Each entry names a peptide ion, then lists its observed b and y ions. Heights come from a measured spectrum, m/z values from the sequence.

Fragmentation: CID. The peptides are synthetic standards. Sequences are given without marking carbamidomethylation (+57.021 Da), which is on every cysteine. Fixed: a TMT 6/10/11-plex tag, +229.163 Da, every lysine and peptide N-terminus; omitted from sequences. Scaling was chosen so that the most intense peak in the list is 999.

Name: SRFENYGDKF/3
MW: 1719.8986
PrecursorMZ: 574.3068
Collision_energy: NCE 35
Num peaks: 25
237.155 50 b2^2+
310.690 20 b3^2+
317.202 10 b1
375.211 210 b4^2+
429.732 10 y5^2+
432.232 140 b5^2+
473.303 80 b2
513.764 90 b6^2+
523.344 769 y2
542.275 70 b7^2+
551.274 160 y7^2+
599.788 999 b8^2+
620.372 40 b3
638.371 100 y3
695.393 320 y4
702.859 20 y9^2+
749.414 40 b4
778.417 10 b9^2+
858.456 80 y5
863.457 30 b5
972.499 80 y6
1026.521 10 b6
1083.542 10 b7
1101.541 10 y7
1198.569 60 b8

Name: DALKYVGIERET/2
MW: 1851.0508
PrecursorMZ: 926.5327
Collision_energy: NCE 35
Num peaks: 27
345.197 90 b1
405.209 80 y3
416.234 40 b2
529.318 40 b3
534.252 20 y4
574.858 60 b6^2+
603.368 70 b7^2+
647.336 20 y5
659.910 60 b8^2+
662.377 50 y9^2+
704.357 250 y6
718.919 40 y10^2+
724.432 160 b9^2+
754.438 999 y11^2+
802.482 250 b10^2+
803.426 120 y7
867.004 539 b11^2+
886.576 220 b4
966.489 150 y8
1049.640 120 b5
1148.708 130 b6
1205.729 50 b7
1318.813 60 b8
1323.747 70 y9
1436.831 30 y10
1447.856 110 b9
1507.868 110 y11

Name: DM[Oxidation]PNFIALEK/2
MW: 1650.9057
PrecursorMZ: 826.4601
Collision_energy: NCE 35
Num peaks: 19
345.197 480 b1
376.276 500 y1
401.765 20 y5^2+
492.233 210 b2
505.318 290 y2
618.402 330 y3
654.365 10 y9^2+
689.440 719 y4
703.328 80 b4
802.524 300 y5
850.397 130 b5
949.592 200 y6
963.481 230 b6
1034.518 170 b7
1063.635 80 y7
1147.602 130 b8
1160.688 999 y8
1276.645 260 b9
1307.723 170 y9

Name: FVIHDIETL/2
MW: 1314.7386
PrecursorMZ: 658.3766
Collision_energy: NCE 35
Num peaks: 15
233.150 10 y2
364.185 40 y6^2+
421.242 509 b5^2+
476.307 40 b2
477.784 300 b6^2+
542.305 999 b7^2+
589.391 120 b3
590.303 40 y5
592.829 579 b8^2+
726.450 80 b4
727.362 60 y6
840.446 10 y7
841.477 110 b5
954.561 100 b6
1083.604 30 b7

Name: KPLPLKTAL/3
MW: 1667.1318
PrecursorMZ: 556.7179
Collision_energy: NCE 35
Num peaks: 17
294.218 630 b1^2+
342.744 108 b2^2+
399.286 999 b3^2+
436.294 292 y6^2+
447.812 46 b4^2+
492.836 15 y7^2+
504.355 523 b5^2+
541.363 215 y8^2+
587.428 369 b1
661.445 169 y4
682.983 215 b6^2+
733.507 15 b7^2+
774.529 77 y5
797.565 138 b3
871.581 738 y6
984.665 31 y7
1081.718 400 y8

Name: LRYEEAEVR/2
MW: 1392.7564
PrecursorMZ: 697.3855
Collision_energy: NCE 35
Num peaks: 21
274.187 705 y2
343.254 29 b1
396.234 29 b4^2+
403.230 15 y3
448.211 29 y7^2+
460.756 29 b5^2+
474.267 294 y4
496.274 29 b6^2+
499.355 73 b2
526.262 15 y8^2+
560.795 235 b7^2+
603.310 220 y5
610.330 176 b8^2+
662.419 88 b3
732.352 29 y6
791.461 206 b4
895.416 132 y7
920.504 323 b5
991.541 88 b6
1120.584 999 b7
1219.652 176 b8

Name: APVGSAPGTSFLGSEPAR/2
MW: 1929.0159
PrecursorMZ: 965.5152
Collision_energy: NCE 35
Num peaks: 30
301.207 180 b1
343.209 140 y3
398.260 30 b2
472.251 20 y4
497.328 90 b3
554.350 80 b4
559.283 20 y5
609.809 30 y12^2+
616.305 80 y6
641.382 220 b5
712.419 370 b6
729.389 70 y7
815.415 180 y17^2+
866.493 20 b8
876.457 70 y8
1054.573 20 b10
1064.537 50 y10
1121.559 60 y11
1201.641 70 b11
1218.611 999 y12
1289.648 150 y13
1314.725 50 b12
1371.747 20 b13
1376.680 100 y14
1433.702 220 y15
1458.779 20 b14
1532.770 40 y16
1587.822 140 b15
1629.823 719 y17
1755.911 30 b17

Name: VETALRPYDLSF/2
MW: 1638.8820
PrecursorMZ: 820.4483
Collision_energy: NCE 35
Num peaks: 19
329.239 50 b1
450.279 40 b6^2+
458.281 60 b2
559.329 20 b3
580.337 60 b8^2+
591.811 20 y10^2+
630.366 60 b4
637.851 999 b9^2+
656.333 10 y11^2+
694.393 90 b10^2+
737.909 170 b11^2+
741.345 60 y6
743.450 60 b5
897.446 30 y7
899.551 70 b6
1010.531 20 y8
1081.568 40 y9
1182.615 80 y10
1311.658 90 y11

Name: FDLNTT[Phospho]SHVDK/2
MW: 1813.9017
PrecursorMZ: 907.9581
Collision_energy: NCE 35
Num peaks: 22
376.276 559 y1
377.239 140 b1
491.303 140 y2
492.266 460 b2
548.766 10 y7^2+
590.371 160 y3
605.350 110 b3
613.276 20 b8^2+
662.329 30 y9^2+
719.393 260 b4
720.324 150 b10^2+
727.430 140 y4
814.462 999 y5
820.440 110 b5
995.476 30 y6
1096.524 30 y7
1210.567 60 y8
1225.545 140 b8
1323.651 300 y9
1324.614 160 b9
1438.678 40 y10
1439.641 250 b10

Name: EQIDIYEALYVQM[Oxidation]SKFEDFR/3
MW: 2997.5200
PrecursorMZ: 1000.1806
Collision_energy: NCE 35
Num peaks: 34
322.187 452 y2
359.213 71 b1
437.214 48 y3
487.271 119 b2
600.355 167 b3
652.829 24 y8^2+
713.325 167 y5
715.382 333 b4
716.858 95 y9^2+
766.392 119 y10^2+
828.466 190 b5
904.466 262 y12^2+
939.985 167 y13^2+
991.530 167 b6
1070.583 24 y6
1120.572 119 b7
1142.580 309 y16^2+
1143.608 238 b15^2+
1157.615 190 y7
1191.609 119 b8
1200.093 71 y17^2+
1217.142 48 b16^2+
1256.635 71 y18^2+
1281.664 214 b17^2+
1304.694 214 b9
1320.665 119 y19^2+
1339.177 999 b18^2+
1412.711 214 b19^2+
1432.709 24 y9
1467.757 71 b10
1531.778 48 y10
1566.825 119 b11
1694.884 71 b12
1841.919 119 b13

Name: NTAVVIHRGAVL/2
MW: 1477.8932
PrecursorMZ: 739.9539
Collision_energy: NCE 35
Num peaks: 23
344.213 230 b1
432.774 10 y8^2+
445.261 220 b2
482.793 90 b7^2+
515.330 210 y5
516.298 470 b3
517.827 20 y10^2+
560.843 559 b8^2+
568.351 40 y11^2+
589.354 110 b9^2+
615.366 659 b4
624.872 829 b10^2+
652.389 549 y6
674.407 999 b11^2+
714.435 589 b5
765.473 390 y7
827.519 559 b6
864.541 539 y8
963.610 480 y9
964.578 270 b7
1034.647 350 y10
1135.695 310 y11
1248.737 10 b10